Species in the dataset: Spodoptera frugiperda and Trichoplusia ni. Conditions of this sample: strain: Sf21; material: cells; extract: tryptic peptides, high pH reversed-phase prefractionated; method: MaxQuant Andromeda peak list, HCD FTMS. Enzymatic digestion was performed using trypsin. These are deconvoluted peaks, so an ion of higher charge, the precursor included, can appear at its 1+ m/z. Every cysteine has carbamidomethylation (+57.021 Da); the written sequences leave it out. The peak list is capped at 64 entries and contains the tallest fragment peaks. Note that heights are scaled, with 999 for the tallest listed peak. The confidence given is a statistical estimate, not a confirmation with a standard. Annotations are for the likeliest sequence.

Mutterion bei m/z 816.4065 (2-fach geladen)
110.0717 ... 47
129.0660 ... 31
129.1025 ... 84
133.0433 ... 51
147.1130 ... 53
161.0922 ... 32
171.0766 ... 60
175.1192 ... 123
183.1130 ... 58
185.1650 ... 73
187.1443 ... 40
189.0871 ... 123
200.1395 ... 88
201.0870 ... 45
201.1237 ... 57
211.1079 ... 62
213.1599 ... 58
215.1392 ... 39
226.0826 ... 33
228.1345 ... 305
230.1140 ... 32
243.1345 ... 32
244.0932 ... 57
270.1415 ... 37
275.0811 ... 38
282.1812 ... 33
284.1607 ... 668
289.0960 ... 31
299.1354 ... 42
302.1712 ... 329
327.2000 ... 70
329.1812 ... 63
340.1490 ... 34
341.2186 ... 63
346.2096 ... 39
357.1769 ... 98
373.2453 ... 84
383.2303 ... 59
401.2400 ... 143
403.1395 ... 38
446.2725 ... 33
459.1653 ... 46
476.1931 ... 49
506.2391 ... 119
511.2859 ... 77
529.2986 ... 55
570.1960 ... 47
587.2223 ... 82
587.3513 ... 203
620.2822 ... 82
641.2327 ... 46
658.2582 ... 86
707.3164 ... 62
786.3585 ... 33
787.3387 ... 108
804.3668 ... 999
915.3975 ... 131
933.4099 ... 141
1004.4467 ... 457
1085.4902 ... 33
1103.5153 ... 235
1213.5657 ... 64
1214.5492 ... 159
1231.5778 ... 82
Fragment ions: 147.1130: y1 | 346.2096: y3 | 506.2391: y4 | 620.2822: y5 | 707.3164: y6 | 804.3668: y7 | 933.4099: y8 | 1004.4467: y9 | 1103.5153: y10 | 1231.5778: y11 | 189.0871: b2 | 302.1712: b3 | 401.2400: b4 | 529.2986: b5 | 129.1025: y1-H2O | 200.1395: y2-H2O | 201.1237: y2-NH3 | 329.1812: y3-NH3 | 786.3585: y7-H2O | 787.3387: y7-NH3 | 915.3975: y8-H2O | 1213.5657: y11-H2O | 1214.5492: y11-NH3 | 171.0766: b2-H2O | 284.1607: b3-H2O | 383.2303: b4-H2O | 511.2859: b5-H2O | 161.0922: a2 | 373.2453: a4 | 185.1650: int(LV-CO) | 201.0870: int(AE) | 213.1599: int(LV) | 228.1345: int(VQ) | 275.0811: int(NC) | 289.0960: int(CQ) | 299.1354: int(PSN) | 327.2000: int(VQV) | 341.2186: int(LVQ) | 403.1395: int(NCQ) | 459.1653: int(PSNC) | 587.2223: int(PSNCQ) | 658.2582: int(PSNCQA) | 133.0433: C(cam) immonium
Best hit: TSLVQVAEPSNCQAK [firm]
Modifications: only the fixed ones
Formula: C67H114N20O25S
Monoisotopic mass: 1630.7985 Da
Precursor error: -0.0 ppm
Observed mass: 1630.798 Da
Stretches of unproven order: T1-S2, Q13-A14